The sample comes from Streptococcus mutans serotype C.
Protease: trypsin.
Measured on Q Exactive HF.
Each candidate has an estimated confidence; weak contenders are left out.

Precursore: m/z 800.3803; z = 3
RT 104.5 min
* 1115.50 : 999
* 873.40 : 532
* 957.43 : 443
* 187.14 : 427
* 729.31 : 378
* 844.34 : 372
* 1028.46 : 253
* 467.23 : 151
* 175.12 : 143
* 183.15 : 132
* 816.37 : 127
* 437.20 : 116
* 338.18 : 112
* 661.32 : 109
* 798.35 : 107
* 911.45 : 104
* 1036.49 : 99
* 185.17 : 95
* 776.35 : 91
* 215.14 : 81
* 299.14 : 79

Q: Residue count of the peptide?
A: Peptide length = 21 residues.

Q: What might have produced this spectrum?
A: TLGSDNVEIQNISALDFDEYR, very high, 99%

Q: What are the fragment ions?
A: 1115.50 -> y9 | 957.43 -> y7 | 187.14 -> a2 | 729.31 -> y5 | 844.34 -> y6 | 1028.46 -> y8 | 467.23 -> y3 | 175.12 -> y1 | 816.37 -> b8 | 338.18 -> y2 | 798.35 -> b8-H2O | 911.45 -> b9-H2O | 215.14 -> b2

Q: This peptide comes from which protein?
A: Cyclic-di-AMP phosphodiesterase (IGS65_007480, A0AAX1K1C2), residues 520 to 540.